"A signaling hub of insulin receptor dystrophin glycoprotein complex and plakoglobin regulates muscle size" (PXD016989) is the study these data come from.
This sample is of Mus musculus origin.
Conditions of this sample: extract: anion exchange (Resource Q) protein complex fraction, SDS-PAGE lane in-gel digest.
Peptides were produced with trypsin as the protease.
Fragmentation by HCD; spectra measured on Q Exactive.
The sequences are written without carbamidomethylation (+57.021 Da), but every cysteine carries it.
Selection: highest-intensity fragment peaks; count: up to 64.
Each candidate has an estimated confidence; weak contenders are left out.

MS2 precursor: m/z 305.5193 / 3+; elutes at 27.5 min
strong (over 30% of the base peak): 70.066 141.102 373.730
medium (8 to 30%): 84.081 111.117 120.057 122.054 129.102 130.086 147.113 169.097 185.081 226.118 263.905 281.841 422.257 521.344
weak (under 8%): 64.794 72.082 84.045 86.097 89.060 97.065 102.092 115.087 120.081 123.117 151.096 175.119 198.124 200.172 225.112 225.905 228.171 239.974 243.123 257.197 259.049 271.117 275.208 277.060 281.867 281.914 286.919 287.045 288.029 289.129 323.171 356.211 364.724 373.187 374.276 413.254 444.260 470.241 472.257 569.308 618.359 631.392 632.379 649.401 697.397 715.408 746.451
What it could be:
  APPQFVKK [secure]
Mods: none | Monoisotopic mass: 913.5385 Da | Precursor mass error: -2.7 ppm | Explained intensity: 72% | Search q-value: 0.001 | Source protein: Titin (Ttn, A2ASS6) | Organism: Mus musculus | Neutral mass: 913.536 Da | Residues whose order the peaks leave open: none
Annotated peaks: 147.11 is y1 +K, 275.21 is y2 +K, 374.28 is y3 +V, 521.34 is y4 +F, 649.40 is y5 +Q, 746.45 is y6 +P, 373.73 is y6^2+, 422.26 is y7^2+ +P, 281.84 is y7^3+, 169.10 is b2 +AP, 129.10 is y1-H2O, 130.09 is y1-NH3, 257.20 is y2-H2O, 632.38 is y5-NH3, 141.10 is a2, 198.12 is internal-PQ-CO, 226.12 is internal-PQ, 228.17 is internal-VK, 323.17 is internal-PPQ, 373.19 is internal-PQF, 470.24 is internal-PPQF, 472.26 is internal-PQFV, 569.31 is internal-PPQFV, 697.40 is internal-PPQFVK, 70.07 is immonium P, 72.08 is immonium V, 84.05 is immonium Q-NH3, 84.08 is immonium K-NH3, 120.08 is immonium F